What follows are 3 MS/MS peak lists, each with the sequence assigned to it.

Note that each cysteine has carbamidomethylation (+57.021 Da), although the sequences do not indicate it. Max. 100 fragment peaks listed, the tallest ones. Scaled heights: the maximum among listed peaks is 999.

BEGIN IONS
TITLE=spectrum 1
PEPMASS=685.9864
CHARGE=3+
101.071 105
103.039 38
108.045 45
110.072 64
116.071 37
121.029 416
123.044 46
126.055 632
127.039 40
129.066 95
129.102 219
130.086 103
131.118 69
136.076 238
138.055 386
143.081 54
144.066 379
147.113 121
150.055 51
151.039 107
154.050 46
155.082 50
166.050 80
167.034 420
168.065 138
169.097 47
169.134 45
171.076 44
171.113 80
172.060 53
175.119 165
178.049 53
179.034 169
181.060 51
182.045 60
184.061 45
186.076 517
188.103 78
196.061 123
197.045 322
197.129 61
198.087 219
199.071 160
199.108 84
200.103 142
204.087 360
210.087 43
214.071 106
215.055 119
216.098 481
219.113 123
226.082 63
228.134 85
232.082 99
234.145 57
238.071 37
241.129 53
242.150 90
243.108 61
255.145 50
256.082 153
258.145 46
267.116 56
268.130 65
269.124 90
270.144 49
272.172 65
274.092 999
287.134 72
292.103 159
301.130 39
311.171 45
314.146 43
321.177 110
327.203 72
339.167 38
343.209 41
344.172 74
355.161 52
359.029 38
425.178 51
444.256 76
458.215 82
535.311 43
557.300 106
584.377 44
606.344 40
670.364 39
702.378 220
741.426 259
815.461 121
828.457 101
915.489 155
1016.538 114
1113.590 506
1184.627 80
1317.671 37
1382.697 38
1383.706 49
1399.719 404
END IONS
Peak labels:
| m/z | ion |
|---|---|
| 138.055 | oxonium HexNAc fragment |
| 144.066 | oxonium HexNAc fragment |
| 168.065 | oxonium HexNAc-2H2O |
| 169.097 | int(AP) |
| 171.113 | int(PT-CO) |
| 175.119 | y1 |
| 186.076 | oxonium HexNAc-H2O |
| 188.103 | a2 |
| 198.087 | b2-H2O |
| 199.071 | b2-NH3 |
| 199.108 | int(PT) |
| 204.087 | oxonium HexNAc |
| 216.098 | b2 |
| 255.145 | y2-NH3 |
| 269.124 | b3-H2O |
| 270.144 | int(TAP) |
| 272.172 | y2 |
| 274.092 | oxonium NeuAc-H2O |
| 287.134 | b3 |
| 292.103 | oxonium NeuAc |
| 343.209 | y3 |
| 444.256 | y4 |
| 557.300 | y11++ |
| 741.426 | y7 |
| 828.457 | y8 |
| 915.489 | y9 |
| 1016.538 | y10 |
| 1113.590 | y11 |
| 1184.627 | y12 |
| 1399.719 | Y0 |
Candidates, best first: {"NTAPTSSPSITAPR + O-linked sugar of composition HexNAc1Hex1NeuAc1 (+656.228 Da) (site open)": "90%"}
Neutral mass: 2054.937 Da

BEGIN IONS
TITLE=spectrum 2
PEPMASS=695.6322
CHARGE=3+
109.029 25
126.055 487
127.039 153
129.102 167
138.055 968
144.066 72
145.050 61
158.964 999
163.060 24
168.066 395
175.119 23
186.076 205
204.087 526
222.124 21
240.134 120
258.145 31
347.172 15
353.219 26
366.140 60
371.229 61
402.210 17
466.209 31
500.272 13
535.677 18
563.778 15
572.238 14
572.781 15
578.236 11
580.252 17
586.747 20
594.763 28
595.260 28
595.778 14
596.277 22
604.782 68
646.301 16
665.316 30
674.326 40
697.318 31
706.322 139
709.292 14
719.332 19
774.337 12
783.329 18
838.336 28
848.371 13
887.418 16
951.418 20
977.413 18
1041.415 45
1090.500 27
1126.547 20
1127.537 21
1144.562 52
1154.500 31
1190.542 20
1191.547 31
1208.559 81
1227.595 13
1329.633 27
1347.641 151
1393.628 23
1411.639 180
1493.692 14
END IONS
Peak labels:
| m/z | ion |
|---|---|
| 138.055 | oxonium HexNAc fragment |
| 144.066 | oxonium HexNAc fragment |
| 168.066 | oxonium HexNAc-2H2O |
| 175.119 | y1 |
| 186.076 | oxonium HexNAc-H2O |
| 204.087 | oxonium HexNAc |
| 240.134 | b2-H2O |
| 258.145 | b2 |
| 353.219 | b3-H2O |
| 366.140 | oxonium HexHexNAc |
| 371.229 | b3 |
| 402.210 | y4-CH4SO |
| 466.209 | y4 |
| 500.272 | b4 |
| 580.252 | y5 |
| 604.782 | Y0++ |
| 706.322 | Y1++ |
| 709.292 | y6 |
| 774.337 | y7-CH4SO |
| 838.336 | y7 |
| 887.418 | b8 |
| 951.418 | y8 |
| 1208.559 | Y0 |
| 1411.639 | Y1 |
Candidates, best first: {"EKIEENGSM(+15.99)R plus an N-glycan near 876 Da; its composition is open": "90%"}
Neutral mass: 2083.875 Da

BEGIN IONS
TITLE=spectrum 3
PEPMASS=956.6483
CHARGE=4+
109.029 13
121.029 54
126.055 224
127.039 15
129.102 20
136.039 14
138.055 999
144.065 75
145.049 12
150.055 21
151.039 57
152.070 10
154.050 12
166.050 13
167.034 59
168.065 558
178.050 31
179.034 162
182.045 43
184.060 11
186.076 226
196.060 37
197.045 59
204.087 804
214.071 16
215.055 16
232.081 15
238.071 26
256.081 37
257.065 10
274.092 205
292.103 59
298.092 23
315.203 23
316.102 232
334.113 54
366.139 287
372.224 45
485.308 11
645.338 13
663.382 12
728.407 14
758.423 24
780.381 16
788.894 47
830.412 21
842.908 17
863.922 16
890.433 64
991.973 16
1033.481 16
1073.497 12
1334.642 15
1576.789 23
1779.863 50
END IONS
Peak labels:
| m/z | ion |
|---|---|
| 129.102 | y1-H2O |
| 138.055 | oxonium HexNAc fragment |
| 144.065 | oxonium HexNAc fragment |
| 168.065 | oxonium HexNAc-2H2O |
| 186.076 | oxonium HexNAc-H2O |
| 204.087 | oxonium HexNAc |
| 274.092 | oxonium NeuAc-H2O |
| 292.103 | oxonium NeuAc |
| 315.203 | y3 |
| 366.139 | oxonium HexHexNAc |
| 372.224 | y4 |
| 485.308 | y5 |
| 645.338 | y6 |
| 758.423 | y7 |
| 788.894 | Y0++ |
| 890.433 | Y1++ |
| 991.973 | Y2++ |
| 1033.481 | y9 |
| 1334.642 | y12 |
| 1576.789 | Y0 |
| 1779.863 | Y1 |
Candidates, best first: {"KN(+2245.80)STLCDLCIGPAK with an M+1 precursor": "90%"}
Neutral mass: 3822.564 Da (M+1 peak) | Order not shown by the fragments: K1-N2, S3-L5, C6-D7, P12-K14

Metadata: Material from Rattus norvegicus was analysed. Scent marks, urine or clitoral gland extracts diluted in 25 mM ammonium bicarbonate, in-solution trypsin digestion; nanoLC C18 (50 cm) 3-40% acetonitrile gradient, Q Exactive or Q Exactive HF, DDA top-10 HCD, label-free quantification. Enzymatic digestion was performed using trypsin.